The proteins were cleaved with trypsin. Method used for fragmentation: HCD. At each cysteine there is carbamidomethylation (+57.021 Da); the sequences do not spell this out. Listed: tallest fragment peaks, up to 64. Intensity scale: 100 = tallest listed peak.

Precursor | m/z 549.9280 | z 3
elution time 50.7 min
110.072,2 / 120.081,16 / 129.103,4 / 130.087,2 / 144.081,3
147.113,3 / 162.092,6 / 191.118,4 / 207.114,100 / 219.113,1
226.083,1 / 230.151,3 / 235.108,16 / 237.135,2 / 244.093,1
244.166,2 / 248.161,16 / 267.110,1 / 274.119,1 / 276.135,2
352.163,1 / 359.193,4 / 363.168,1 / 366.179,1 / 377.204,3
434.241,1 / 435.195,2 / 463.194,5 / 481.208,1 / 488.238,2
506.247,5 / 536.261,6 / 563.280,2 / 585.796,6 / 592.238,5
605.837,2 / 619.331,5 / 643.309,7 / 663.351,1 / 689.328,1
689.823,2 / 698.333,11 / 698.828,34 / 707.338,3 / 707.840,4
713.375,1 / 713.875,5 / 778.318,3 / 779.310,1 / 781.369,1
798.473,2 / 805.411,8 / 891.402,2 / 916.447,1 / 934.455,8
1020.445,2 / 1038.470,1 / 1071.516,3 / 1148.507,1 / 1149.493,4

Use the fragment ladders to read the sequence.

Precursor m/z 549.9280 at 3+ works out to 1646.762 Da neutral mass.

The y series goes from the C-terminus, and its starting value is water plus a proton (19.018):
y1 147.113: +128.095 = K
y2 248.161: +101.048 = T
y3 377.204: +129.043 = E
y4 506.247: +129.043 = E
y5 619.331: +113.084 = L/I
y6 805.411: +186.080 = W
y7 934.455: +129.044 = E
y8 1071.516: +137.061 = H
From the last y ion to the intact peptide (MH+): 576.25 = a stretch that the mass alone does not identify

b-ion series, N-terminus onward, starting at 1.007 (a proton):
b2 235.108: +234.101 = a gap (could be A + Y, or F + S, or H + P, in either order)
b3 363.168: +128.060 = Q

Given the precursor mass, the b ion at 363.168 and the y ion at 1071.516 break bonds that are 214.09 apart: a gap (could be D + V, in either order)

What the steps support is <234.101>Q<214.09>HEWLEETK; they leave the rest open. Each L may be isoleucine.

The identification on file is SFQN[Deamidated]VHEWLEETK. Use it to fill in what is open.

SF weighs 234.100, for the gap of 234.101.
N[Deamidated]V weighs 214.095, for the gap of 214.09.
Peptide mass: 1646.758 Da (calculated).

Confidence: confident
What each peak is: 110.07 is Imm-H, 120.08 is Imm-F, 129.10 is y1-H2O+, 130.09 is y1-NH3+, 147.11 is y1+, 207.11 is a2+, 230.15 is y2-H2O+, 235.11 is b2+, 237.14 is VH internal, 244.09 is QN[Deamidated] internal, 248.16 is y2+, 267.11 is HE internal, 276.14 is FQ internal, 352.16 is N[Deamidated]VH internal, 359.19 is y3-H2O+, 363.17 is b3+, 366.18 is VHE internal, 377.20 is y3+, 481.21 is N[Deamidated]VHE internal, 488.24 is y4-H2O+, 506.25 is y4+, 536.26 is y8++, 585.80 is y9++, 619.33 is y5+, 643.31 is y10++, 698.33 is y11-H2O++, 698.83 is y11-NH3++, 707.34 is y11++, 707.84 is y11++ iso1, 805.41 is y6+, 916.45 is y7-H2O+, 934.46 is y7+, 1071.52 is y8+